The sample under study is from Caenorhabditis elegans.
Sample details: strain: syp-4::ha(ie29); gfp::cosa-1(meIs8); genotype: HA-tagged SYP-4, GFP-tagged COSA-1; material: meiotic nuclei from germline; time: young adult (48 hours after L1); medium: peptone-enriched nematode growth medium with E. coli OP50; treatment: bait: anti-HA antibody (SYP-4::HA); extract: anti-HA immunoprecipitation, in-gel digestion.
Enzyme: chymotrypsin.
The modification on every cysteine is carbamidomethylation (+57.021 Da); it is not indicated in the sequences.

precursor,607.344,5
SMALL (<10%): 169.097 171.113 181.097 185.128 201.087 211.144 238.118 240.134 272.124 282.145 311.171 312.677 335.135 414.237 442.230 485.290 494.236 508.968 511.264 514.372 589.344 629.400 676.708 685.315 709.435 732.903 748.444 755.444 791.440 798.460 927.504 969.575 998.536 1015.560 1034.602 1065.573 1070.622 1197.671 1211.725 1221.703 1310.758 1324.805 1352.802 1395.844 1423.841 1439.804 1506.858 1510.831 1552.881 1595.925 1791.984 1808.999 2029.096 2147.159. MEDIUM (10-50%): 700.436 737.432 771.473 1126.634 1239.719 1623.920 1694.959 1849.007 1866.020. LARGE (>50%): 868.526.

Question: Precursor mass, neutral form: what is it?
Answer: 3031.684 Da; that is (m/z − 1.00728) times 5.

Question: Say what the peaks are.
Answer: y4 at 514.37, y5 at 629.40, y6 at 700.44, y7 at 771.47, y8 at 868.53, y9 at 969.58, y9^2 at 485.29, y10 at 1070.62, b8 at 927.50, b9 at 998.54, b10 at 1126.63, b11 at 1239.72, b12 at 1352.80, b13 at 1423.84, b14 at 1552.88, b15 at 1623.92, b16 at 1694.96, b17 at 1809.00, b18 at 1866.02, b2-H2O at 240.13, b11-H2O at 1221.70, b17-NH3 at 1791.98, b18-NH3 at 1849.01, b21-H2O at 2147.16, a11 at 1211.73, a12 at 1324.81, a13 at 1395.84, a15 at 1595.93, PA internal at 169.10, IA internal at 185.13, AE internal at 201.09, AEA internal at 272.12, PAADR internal at 511.26

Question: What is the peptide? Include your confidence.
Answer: KENASRIQAKIIAEAANGPTTPAADRILL, almost certain

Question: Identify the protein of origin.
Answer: Glutamate dehydrogenase (gdh-1, Q23621), residues 370 to 398.

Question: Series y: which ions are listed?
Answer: y4, y5, y6, y7, y8, y9 and y10.

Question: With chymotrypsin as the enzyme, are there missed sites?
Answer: missed=1; after L28.

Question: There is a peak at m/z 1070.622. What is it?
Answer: That's y10 at m/z 1070.622, in other words the last 10 residues (TTPAADRILL), charge 1+.